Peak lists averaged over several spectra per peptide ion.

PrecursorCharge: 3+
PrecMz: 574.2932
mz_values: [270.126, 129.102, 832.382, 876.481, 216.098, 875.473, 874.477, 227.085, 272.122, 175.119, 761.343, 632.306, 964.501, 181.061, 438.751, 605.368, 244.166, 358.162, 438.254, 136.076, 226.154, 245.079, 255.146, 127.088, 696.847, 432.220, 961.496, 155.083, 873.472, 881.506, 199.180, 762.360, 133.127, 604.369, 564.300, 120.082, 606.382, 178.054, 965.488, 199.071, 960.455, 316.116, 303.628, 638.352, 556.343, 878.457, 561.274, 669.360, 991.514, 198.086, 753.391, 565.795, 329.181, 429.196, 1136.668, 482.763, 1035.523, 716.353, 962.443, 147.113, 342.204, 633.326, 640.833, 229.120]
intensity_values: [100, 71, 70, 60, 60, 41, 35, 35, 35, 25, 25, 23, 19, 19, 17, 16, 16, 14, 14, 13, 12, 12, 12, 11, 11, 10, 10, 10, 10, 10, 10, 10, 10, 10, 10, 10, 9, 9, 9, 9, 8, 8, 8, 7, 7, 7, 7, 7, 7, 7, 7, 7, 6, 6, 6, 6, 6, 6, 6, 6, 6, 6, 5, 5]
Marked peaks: 175.119 (y1), 432.220 (y3), 632.306 (y5), 761.343 (y6), 832.382 (y7), 964.501 (y8), 1035.523 (y9), 696.847 (y12(2+)), 753.391 (y13(2+)), 216.098 (b2), 329.181 (b3), 198.086 (b2-H2O), 199.071 (b2-NH3), 272.122 (int(AEA)), 316.116 (int(DEA)), 342.204 (int(ILD)), 358.162 (int(LDE)), 429.196 (int(LDEA)), 965.488 (y8 13C)
Potential peptides:
* SQILDEAK(+4.03)AEAEQER: 99%
Molecular formula: C70H113[2H]4N21O29
Intensity explained: 33%
Backbone bonds with an ion: 9 of 14
Protein match: ATP synthase subunit b (atpF, P0ABA0)
Residues: 84-98
Order not fixed by the main ion series: S1-Q2, L4-E6, A11-E12, Q13-E14

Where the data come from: The analysed material came from Escherichia coli. Fragmentation was done with HCD.